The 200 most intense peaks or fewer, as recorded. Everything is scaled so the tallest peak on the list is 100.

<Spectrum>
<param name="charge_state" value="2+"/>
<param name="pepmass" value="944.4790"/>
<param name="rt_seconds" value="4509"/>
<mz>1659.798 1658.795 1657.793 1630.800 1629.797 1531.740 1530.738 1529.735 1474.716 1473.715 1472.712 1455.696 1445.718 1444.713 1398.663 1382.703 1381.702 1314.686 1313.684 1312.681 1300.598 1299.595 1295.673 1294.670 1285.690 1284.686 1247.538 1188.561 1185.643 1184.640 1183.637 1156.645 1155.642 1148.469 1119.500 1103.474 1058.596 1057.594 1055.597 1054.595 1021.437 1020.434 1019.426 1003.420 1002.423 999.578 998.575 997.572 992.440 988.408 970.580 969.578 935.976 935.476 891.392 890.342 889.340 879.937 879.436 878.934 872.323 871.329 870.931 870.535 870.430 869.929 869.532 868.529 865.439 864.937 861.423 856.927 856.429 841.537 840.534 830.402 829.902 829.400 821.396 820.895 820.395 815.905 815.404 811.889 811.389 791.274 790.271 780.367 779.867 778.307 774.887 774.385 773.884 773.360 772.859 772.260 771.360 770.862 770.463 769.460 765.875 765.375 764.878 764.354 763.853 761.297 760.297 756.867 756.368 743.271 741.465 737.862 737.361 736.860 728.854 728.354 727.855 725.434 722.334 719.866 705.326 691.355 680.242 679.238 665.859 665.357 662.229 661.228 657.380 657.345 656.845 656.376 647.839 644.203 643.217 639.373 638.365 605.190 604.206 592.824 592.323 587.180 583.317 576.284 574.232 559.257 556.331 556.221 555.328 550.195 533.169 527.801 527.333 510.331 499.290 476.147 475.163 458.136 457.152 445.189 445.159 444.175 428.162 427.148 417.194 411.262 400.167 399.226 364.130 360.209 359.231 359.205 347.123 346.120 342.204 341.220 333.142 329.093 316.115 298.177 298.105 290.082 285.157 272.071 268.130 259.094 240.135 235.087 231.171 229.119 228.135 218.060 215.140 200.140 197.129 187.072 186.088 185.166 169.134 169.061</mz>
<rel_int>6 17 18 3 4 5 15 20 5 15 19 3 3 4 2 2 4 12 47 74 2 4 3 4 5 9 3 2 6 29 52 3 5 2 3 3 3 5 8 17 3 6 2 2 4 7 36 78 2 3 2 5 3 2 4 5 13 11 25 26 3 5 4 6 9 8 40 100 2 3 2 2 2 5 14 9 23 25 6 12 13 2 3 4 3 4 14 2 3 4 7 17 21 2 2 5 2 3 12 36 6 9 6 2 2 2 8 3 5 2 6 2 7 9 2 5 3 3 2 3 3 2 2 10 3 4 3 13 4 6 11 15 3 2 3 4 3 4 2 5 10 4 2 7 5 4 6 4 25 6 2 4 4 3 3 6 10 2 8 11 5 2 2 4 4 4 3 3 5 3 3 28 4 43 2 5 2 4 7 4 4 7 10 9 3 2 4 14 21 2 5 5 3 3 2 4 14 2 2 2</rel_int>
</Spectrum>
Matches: {"TTRPVTLVEGEEC(+57.02)GQVL": 0.99}
Elemental formula: C79H134N22O29S
Intensity explained: 80%
Bond coverage: 13 of 16
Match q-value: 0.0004
Order taken from the database: T1-R3, P4-V5
Fragment ions: 169.061 int EG-H2O, 169.134 int PV-CO, 186.088 int GQ, 187.072 int EG, 197.129 int PV, 200.140 int QV-CO, 215.140 int TL, 218.060 int C(+57.02)G, 228.135 int QV, 229.119 int VE, 231.171 y2, 259.094 int EE, 272.071 int EC(+57.02)-H2O, 285.157 int GQV, 290.082 int EC(+57.02), 298.105 int EGE-H2O, 298.177 int PVT, 316.115 int EGE, 341.220 y3-H2O, 342.204 y3-NH3, 346.120 int C(+57.02)GQ, 347.123 int C(+57.02)GQ 13C, 359.205 b3, 359.231 y3, 360.209 b3 13C, 399.226 y4-NH3, 411.262 int PVTL, 445.159 int EGEE, 445.189 int C(+57.02)GQV, 475.163 int EC(+57.02)GQ, 476.147 int GEEC(+57.02), 499.290 b9++, 510.331 int PVTLV, 527.333 a5, 527.801 b10++, 555.328 b5, 556.331 b5 13C, 559.257 y5-NH3, 576.284 y5, 583.317 b11-H2O++, 592.323 b11++, 592.824 b11++ 13C, 638.365 b6-H2O, 639.373 int PVTLVE, 647.839 b12-H2O++, 656.376 b6, 656.845 b12++, 657.345 b12++ 13C, 657.380 b6 13C, 705.326 y6, 727.855 b13-H2O++, 728.354 b13-H2O++ 13C, 728.854 b13-H2O++ 13C2, 736.860 b13++, 737.361 b13++ 13C, 737.862 b13++ 13C2, 741.465 a7, 756.368 b14-H2O++, 756.867 b14-H2O++ 13C, 765.375 b14++, 765.875 b14++ 13C, 769.460 b7, 770.463 b7 13C, 820.395 b15-H2O++, 820.895 b15-H2O++ 13C, 821.396 b15-H2O++ 13C2, 829.400 b15++, 829.902 b15++ 13C, 830.402 b15++ 13C2, 840.534 a8, 841.537 a8 13C, 868.529 b8, 869.532 b8 13C, 869.929 b16-H2O++, 870.430 b16-H2O++ 13C, 870.535 b8 13C2, 870.931 b16-H2O++ 13C2, 878.934 b16++, 879.436 b16++ 13C, 879.937 b16++ 13C2, 891.392 y8, 935.476 precursor-H2O++, 935.976 precursor-H2O++ 13C, 969.578 a9, 970.580 a9 13C, 997.572 b9, 998.575 b9 13C, 999.578 b9 13C2, 1002.423 y9-H2O, 1003.420 y9-H2O 13C, 1020.434 y9, 1021.437 y9 13C, 1054.595 b10, 1055.597 b10 13C, 1119.500 y10, 1155.642 a11, 1156.645 a11 13C, 1183.637 b11, 1184.640 b11 13C, 1185.643 b11 13C2, 1284.686 a12, 1285.690 a12 13C, 1294.670 b12-H2O, 1295.673 b12-H2O 13C, 1312.681 b12, 1313.684 b12 13C, 1314.686 b12 13C2, 1444.713 a13, 1445.718 a13 13C, 1455.696 b13-NH3, 1472.712 b13, 1473.715 b13 13C, 1474.716 b13 13C2, 1529.735 b14, 1530.738 b14 13C, 1531.740 b14 13C2, 1629.797 a15, 1630.800 a15 13C, 1657.793 b15, 1658.795 b15 13C, 1659.798 b15 13C2

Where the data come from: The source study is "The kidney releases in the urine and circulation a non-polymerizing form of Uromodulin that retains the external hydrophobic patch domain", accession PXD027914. Organism(s): Homo sapiens. Sample conditions: method: Orbitrap Fusion Lumos, chymotrypsin digest, EThcD. Proteolytic enzyme: chymotrypsin. Acquired with HCD fragmentation.